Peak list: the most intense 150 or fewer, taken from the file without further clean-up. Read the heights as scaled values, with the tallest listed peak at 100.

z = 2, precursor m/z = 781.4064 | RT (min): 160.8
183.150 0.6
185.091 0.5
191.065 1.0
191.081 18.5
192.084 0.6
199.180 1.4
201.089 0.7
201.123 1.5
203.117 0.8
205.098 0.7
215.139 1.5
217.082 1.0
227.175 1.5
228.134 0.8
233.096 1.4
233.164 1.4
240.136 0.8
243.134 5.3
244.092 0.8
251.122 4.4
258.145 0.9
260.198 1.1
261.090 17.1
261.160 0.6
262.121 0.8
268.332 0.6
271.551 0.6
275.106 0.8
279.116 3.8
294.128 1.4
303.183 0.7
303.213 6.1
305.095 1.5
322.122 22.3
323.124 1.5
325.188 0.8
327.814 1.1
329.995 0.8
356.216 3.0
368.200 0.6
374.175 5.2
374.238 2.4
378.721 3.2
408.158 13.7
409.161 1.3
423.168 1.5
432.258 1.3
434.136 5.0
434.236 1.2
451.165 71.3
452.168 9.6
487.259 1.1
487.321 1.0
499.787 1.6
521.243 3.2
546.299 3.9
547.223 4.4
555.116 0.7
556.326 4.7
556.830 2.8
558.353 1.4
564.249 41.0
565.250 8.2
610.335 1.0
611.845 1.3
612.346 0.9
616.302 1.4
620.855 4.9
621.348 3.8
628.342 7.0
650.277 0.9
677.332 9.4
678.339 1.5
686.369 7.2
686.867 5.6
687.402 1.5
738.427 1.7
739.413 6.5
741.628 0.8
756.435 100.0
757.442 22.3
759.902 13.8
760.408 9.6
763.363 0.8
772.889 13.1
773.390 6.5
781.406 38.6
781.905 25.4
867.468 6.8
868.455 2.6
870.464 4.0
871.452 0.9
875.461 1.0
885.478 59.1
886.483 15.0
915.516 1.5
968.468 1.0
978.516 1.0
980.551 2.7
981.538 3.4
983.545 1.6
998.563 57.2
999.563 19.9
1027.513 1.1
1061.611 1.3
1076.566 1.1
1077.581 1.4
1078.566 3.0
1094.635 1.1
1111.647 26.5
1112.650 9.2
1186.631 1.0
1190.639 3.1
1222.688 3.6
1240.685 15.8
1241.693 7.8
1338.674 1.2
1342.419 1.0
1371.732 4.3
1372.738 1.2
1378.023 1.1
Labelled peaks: b1 = 191.081; b1 M+1 = 192.084; int(LL-CO) = 199.180; int(EL-CO) = 215.139; int(LL) = 227.175; int(LN) = 228.134; int(ME-CO) = 233.096; int(EL) = 243.134; int(NE) = 244.092; int(ME) = 261.090; a2 = 294.128; y2 = 303.213; b2 = 322.122; b2 M+1 = 323.124; int(PLN) = 325.188; int(ELL) = 356.216; int(MEL) = 374.175; y6²⁺ = 378.721; a3 = 423.168; y3 = 432.258; y7-H2O²⁺ = 434.236; b3 = 451.165; b3 M+1 = 452.168; int(MELL) = 487.259; y8²⁺ = 499.787; y4 = 546.299; y9²⁺ = 556.326; y9²⁺ M+1 = 556.830; b4 = 564.249; b4 M+1 = 565.250; int(PLNER) = 610.335; y10-H2O²⁺ = 611.845; y10-H2O²⁺ M+1 = 612.346; b5 = 677.332; b5 M+1 = 678.339; y11²⁺ = 686.369; y11²⁺ M+1 = 686.867; y6-H2O = 738.427; y6-NH3 = 739.413; y6 = 756.435; y6 M+1 = 757.442; precursor-NH3²⁺ = 772.889; precursor-NH3²⁺ M+1 = 773.390; precursor²⁺ = 781.406; precursor²⁺ M+1 = 781.905; y7-H2O = 867.468; y7-NH3 = 868.455; y7 = 885.478; y7 M+1 = 886.483; y8-H2O = 980.551; y8-NH3 = 981.538; y8 = 998.563; y8 M+1 = 999.563; y9 = 1111.647; y9 M+1 = 1112.650; y10-H2O = 1222.688; y10 = 1240.685; y10 M+1 = 1241.693; y11 = 1371.732; y11 M+1 = 1372.738
Best hit: [Carbamyl]-FMELLEPLNERK (near certain)
PTMs: carbamylation on the N-terminus; Chemical formula: C69H112N18O21S; Precursor error: +0.8 ppm; Matched intensity: 84%; Neutral mass: 1560.798 Da; Residues the ladder does not order: P7-L8, R11-K12

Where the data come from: The sample under study is from Homo sapiens. Proteins were digested with trypsin. For these spectra the fragmentation method was HCD.